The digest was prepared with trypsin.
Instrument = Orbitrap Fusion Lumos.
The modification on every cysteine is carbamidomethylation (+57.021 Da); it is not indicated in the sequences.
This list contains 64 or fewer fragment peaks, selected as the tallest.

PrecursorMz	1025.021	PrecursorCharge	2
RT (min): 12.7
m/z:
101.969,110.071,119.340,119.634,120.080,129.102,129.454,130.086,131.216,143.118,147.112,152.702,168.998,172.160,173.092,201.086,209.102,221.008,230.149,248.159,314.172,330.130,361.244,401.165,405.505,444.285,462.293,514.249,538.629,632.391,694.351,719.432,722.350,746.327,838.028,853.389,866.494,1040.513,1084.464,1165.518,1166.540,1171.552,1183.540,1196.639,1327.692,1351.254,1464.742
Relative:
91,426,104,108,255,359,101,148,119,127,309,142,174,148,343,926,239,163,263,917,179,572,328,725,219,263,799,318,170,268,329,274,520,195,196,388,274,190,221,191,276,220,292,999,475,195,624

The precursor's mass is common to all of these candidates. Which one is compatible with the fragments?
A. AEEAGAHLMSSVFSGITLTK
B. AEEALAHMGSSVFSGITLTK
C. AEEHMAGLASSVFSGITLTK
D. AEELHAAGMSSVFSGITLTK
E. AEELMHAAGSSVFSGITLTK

Chosen: B (AEEALAHMGSSVFSGITLTK). Matched b and y ion counts: 12 for A, 18 for B, 11 for C, 13 for D and 13 for E.

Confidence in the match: confident
Peak identities: y1 = 147.112, y2 = 248.159, y3 = 361.244, y4 = 462.293, y6 = 632.391, y7 = 719.432, y8 = 866.494, y12 = 1196.639, y13 = 1327.692, y14 = 1464.742, b2 = 201.086, b3 = 330.130, b4 = 401.165, b5 = 514.249, b7 = 722.350, b8 = 853.389, b11 = 1084.464, b12 = 1183.540, y1-H2O = 129.102, y1-NH3 = 130.086, y2-H2O = 230.149, y4-H2O = 444.285, b12-H2O = 1165.518, a2 = 173.092, a7 = 694.351, internal-AH = 209.102, internal-EAL = 314.172, Imm-H = 110.071, Imm-F = 120.080